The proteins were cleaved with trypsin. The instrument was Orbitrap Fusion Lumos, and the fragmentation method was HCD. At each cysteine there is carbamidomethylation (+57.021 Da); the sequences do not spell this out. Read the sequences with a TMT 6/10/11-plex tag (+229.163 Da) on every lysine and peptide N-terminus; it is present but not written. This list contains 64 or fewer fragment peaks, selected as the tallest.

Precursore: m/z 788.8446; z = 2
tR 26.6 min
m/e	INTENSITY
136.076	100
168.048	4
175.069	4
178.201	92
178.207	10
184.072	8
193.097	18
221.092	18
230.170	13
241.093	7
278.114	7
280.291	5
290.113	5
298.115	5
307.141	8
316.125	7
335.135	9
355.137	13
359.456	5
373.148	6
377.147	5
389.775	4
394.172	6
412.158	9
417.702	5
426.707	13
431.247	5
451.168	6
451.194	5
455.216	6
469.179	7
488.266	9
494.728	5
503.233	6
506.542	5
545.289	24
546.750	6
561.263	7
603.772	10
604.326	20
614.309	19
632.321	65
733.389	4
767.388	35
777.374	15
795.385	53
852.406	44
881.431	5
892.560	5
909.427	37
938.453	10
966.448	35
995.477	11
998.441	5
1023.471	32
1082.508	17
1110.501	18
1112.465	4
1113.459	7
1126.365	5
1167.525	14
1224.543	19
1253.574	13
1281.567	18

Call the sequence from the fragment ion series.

The precursor ion (m/z 788.8446, charge 2+) has a neutral mass of 1575.675 Da.

b series, read from the N-terminus, beginning at a proton (1.007):
b? 431.247: +430.240 = perhaps N + S, after taking off the terminal +229.16 (order unknown)
b? 488.266: +57.019 = G
b? 545.289: +57.023 = G
b? 632.321: +87.032 = S
b? 795.385: +163.064 = Y
b? 852.406: +57.021 = G
b? 909.427: +57.021 = G
b? 966.448: +57.021 = G
b? 1023.471: +57.023 = G
b? 1110.501: +87.030 = S
b? 1167.525: +57.024 = G
b? 1224.543: +57.018 = G
b? 1281.567: +57.024 = G
From the last b ion to the whole peptide (MH+ - H2O): 277.10 = perhaps N + Y (order unknown)

What the steps support is (430.240 Da)GGSYGGGGSGGG(277.10 Da); they leave the rest open.

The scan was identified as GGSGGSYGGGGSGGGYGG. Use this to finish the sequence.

- (tmt)-GGS: calculated 430.238, observed 430.240
- YGG: calculated 277.106, observed 277.10
Peptide mass: 1575.675 Da (calculated).

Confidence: 99%
Peak identities: 136.076 = Y immonium, 193.097 = int(YG-28), 221.092 = int(YG), 230.170 = cleaved tag, 278.114 = y3-18, 335.135 = y4-18, 431.247 = b3, 488.266 = b4, 545.289 = b5, 604.326 = a6, 614.309 = b6-18, 632.321 = b6, 767.388 = a7, 777.374 = b7-18, 795.385 = b7, 852.406 = b8, 881.431 = a9, 909.427 = b9, 938.453 = a10, 966.448 = b10, 995.477 = a11, 1023.471 = b11, 1082.508 = a12, 1110.501 = b12, 1167.525 = b13, 1224.543 = b14, 1253.574 = a15, 1281.567 = b15